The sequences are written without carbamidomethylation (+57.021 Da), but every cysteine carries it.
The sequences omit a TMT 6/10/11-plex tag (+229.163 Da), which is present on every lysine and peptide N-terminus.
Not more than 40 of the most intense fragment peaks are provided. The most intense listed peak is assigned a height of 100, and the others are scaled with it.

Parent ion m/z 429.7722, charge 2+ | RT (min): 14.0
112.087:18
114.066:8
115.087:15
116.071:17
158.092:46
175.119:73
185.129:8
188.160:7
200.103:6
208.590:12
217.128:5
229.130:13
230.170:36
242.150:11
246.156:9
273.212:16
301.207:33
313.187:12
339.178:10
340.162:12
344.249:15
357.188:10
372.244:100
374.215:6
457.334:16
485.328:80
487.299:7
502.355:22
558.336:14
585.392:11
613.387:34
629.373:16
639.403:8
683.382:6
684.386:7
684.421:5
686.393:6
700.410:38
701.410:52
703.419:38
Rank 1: AAAAVAR (likely, 75%)
Observed mass: 857.530 Da
Peak identities: 112.09 [immonium R-17], 158.09 [y1-17], 175.12 [y1], 229.13 [y2-17], 230.17 [tag ion], 242.15 [internal AAV], 246.16 [y2], 273.21 [a1], 301.21 [b1], 313.19 [internal AAAV], 344.25 [a2], 372.24 [b2], 487.30 [y5], 558.34 [y6], 585.39 [a5], 613.39 [b5], 684.42 [b6]

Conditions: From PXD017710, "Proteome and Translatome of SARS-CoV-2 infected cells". Sampled organism(s): Homo sapiens. Experimental condition: run type: fraction series; material: cells; fraction: 4. Protease: trypsin. Instrument and fragmentation method: Q Exactive HF, HCD.